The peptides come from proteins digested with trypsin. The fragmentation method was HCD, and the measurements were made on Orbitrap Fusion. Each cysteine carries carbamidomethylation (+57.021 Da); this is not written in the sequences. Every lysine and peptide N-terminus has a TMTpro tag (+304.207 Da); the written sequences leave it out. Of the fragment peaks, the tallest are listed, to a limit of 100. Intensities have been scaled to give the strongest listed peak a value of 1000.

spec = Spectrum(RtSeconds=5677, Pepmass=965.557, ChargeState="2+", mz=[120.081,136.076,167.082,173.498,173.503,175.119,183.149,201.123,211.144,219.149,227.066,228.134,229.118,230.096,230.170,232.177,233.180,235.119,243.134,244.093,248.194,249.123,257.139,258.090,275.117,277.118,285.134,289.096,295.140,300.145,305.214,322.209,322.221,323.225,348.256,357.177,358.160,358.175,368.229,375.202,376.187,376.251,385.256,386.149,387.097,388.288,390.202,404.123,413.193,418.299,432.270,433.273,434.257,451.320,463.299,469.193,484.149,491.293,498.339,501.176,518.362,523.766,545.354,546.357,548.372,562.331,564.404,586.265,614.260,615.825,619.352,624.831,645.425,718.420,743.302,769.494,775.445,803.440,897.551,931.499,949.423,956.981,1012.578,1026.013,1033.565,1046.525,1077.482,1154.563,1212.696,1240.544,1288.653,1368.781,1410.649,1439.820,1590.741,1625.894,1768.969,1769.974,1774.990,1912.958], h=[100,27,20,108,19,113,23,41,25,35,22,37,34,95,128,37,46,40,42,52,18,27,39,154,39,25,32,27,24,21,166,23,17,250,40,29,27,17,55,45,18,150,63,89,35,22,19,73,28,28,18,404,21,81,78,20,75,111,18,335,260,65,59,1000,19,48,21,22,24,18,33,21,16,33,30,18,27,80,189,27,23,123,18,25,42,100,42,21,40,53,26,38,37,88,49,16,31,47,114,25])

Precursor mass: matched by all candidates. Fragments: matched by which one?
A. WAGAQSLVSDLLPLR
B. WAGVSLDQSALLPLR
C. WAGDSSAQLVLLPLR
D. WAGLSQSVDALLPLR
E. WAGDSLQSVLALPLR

Answer: B
b and y ions matched: 8 for A, 14 for B, 8 for C, 8 for D and 8 for E.

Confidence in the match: 99%
Peak labels:
m/z 175.119: y1
m/z 385.256: y3
m/z 498.339: y4
m/z 769.494: y7
m/z 897.551: y8
m/z 1012.578: y9
m/z 1212.696: y11
m/z 1368.781: y13
m/z 1439.820: y14
m/z 491.293: b1
m/z 562.331: b2
m/z 619.352: b3
m/z 718.420: b4
m/z 1033.565: b7
m/z 368.229: y3-NH3
m/z 1625.894: b13-NH3
m/z 463.299: a1
m/z 305.214: cleaved tag